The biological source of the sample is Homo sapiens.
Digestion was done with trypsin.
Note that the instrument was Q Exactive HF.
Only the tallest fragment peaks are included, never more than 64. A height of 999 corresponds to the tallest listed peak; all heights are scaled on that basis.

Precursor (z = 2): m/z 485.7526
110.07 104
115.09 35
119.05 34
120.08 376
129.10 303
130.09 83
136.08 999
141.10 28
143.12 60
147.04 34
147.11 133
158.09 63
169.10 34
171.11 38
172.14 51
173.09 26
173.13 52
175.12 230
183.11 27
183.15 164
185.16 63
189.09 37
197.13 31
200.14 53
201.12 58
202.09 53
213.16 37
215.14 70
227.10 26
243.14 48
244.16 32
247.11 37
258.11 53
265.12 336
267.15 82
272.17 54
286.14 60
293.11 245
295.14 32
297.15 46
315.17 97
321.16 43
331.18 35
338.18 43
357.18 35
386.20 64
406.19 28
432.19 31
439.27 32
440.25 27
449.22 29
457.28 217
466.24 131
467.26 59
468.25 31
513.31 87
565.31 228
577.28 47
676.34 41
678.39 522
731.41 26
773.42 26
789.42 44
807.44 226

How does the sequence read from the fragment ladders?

Neutral mass 969.491 Da (precursor m/z 485.7526, 2+).

The y series is read from the C-terminus and starts from water plus a proton (19.018):
y1 175.12: +156.10 = R
y2 338.18: +163.06 = Y
y3 466.24: +128.06 = Q
y4 565.31: +99.07 = V
y5 678.39: +113.08 = L/I
y6 807.44: +129.05 = E
Last y ion to whole peptide (MH+): 163.06 = Y

b series, N-terminal residue first, counted from a proton (1.007):
b2 293.11: +292.10 = tentatively E + Y, order unknown
b3 406.19: +113.08 = L/I

Match = YELVQYR, mass (calc.) = 969.492 Da. The ladders do not distinguish L from I.

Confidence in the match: firm
Matched peaks: 175.12 (y1) | 338.18 (y2) | 466.24 (y3) | 565.31 (y4) | 678.39 (y5) | 807.44 (y6) | 293.11 (b2) | 406.19 (b3) | 158.09 (y1-NH3) | 321.16 (y2-NH3) | 449.22 (y3-NH3) | 789.42 (y6-H2O) | 265.12 (a2) | 185.16 (internal LV-CO) | 213.16 (internal LV) | 215.14 (internal EL-CO) | 243.14 (internal EL) | 136.08 (Y immonium)